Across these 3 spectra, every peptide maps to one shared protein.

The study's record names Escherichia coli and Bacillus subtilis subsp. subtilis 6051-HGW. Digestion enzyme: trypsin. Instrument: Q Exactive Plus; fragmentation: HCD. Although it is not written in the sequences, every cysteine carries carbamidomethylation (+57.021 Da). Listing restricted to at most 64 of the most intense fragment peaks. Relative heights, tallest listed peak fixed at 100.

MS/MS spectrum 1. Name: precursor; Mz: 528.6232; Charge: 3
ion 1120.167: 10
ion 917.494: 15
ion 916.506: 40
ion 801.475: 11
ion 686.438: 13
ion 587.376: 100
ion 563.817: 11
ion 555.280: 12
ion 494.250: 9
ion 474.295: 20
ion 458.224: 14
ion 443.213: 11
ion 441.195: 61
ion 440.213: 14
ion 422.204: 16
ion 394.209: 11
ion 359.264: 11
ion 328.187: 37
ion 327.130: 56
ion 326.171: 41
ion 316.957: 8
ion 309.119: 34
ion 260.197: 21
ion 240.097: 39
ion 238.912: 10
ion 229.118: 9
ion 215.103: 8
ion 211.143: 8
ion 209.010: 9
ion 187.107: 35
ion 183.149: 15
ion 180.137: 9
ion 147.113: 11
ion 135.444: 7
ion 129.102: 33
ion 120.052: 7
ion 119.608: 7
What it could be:
  EQSLPLDDVLDVLK [99%]
Ion assignments: 129.102 = y(1)-H2O; 147.113 = y(1); 180.137 = y(3)²⁺; 183.149 = int. LP-CO; 187.107 = int. DV-CO; 211.143 = int. LP; 215.103 = int. DV; 229.118 = int. LD; 240.097 = b(2)-H2O; 260.197 = y(2); 326.171 = int. PLD; 327.130 = b(3)-H2O; 328.187 = int. DVL; 359.264 = y(3); 440.213 = b(4)-H2O; 441.195 = b(4)-NH3; 443.213 = int. LDDV; 458.224 = b(4); 474.295 = y(4); 555.280 = b(5); 563.817 = y(10)²⁺; 587.376 = y(5); 686.438 = y(6); 801.475 = y(7); 916.506 = y(8)

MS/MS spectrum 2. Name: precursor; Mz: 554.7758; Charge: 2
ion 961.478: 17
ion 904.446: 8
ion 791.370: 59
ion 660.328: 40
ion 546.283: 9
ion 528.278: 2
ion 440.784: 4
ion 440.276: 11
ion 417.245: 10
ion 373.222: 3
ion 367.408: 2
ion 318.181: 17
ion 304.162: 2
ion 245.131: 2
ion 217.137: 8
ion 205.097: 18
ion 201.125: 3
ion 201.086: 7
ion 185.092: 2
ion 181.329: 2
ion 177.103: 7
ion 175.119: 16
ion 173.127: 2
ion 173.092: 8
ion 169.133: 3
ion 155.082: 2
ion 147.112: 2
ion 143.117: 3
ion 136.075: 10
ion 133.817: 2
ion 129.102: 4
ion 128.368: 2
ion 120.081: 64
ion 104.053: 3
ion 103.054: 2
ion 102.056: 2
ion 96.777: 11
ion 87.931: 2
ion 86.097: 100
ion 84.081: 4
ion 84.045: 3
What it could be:
  FGIMNELER [99%]
Ion assignments: 84.045 = imm(E-H2O); 86.097 = imm(L/I); 102.056 = imm(E); 104.053 = imm(M); 120.081 = imm(F); 175.119 = y(1); 177.103 = a(2); 205.097 = b(2); 217.137 = int. IM-CO; 245.131 = int. IM; 304.162 = y(2); 318.181 = b(3); 417.245 = y(3); 528.278 = y(4)-H2O; 546.283 = y(4); 660.328 = y(5); 791.370 = y(6); 904.446 = y(7); 961.478 = y(8)

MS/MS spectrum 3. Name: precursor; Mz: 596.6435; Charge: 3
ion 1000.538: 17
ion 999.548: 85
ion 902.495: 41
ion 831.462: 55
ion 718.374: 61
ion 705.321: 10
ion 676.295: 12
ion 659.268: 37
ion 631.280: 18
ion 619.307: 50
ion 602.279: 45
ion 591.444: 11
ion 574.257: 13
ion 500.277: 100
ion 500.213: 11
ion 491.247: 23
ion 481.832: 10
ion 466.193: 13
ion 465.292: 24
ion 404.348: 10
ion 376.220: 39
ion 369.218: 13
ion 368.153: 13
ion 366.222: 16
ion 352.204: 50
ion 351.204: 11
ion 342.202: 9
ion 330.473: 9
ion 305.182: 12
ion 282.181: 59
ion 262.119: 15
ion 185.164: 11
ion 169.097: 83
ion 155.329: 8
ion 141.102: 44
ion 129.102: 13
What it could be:
  FNEDGLIPAIVQDAASK [99%]
Ion assignments: 129.102 = y(1)-H2O; 141.102 = int. PA-CO; 169.097 = int. PA; 262.119 = b(2); 282.181 = int. IPA; 305.182 = y(3); 376.220 = y(4); 491.247 = y(5); 500.277 = y(10)²⁺; 602.279 = y(6)-NH3; 619.307 = y(6); 659.268 = b(6)-NH3; 676.295 = b(6); 718.374 = y(7); 831.462 = y(8); 902.495 = y(9); 999.548 = y(10)

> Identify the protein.
Histidine biosynthesis bifunctional protein HisIE (hisI, O34912, Bacillus subtilis).

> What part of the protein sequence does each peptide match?
FNEDGLIPAIVQDAASK (9-25), FGIMNELER (114-122), EQSLPLDDVLDVLK (188-201).

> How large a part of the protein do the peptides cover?
Coverage: 40 of 209 residues, 19%.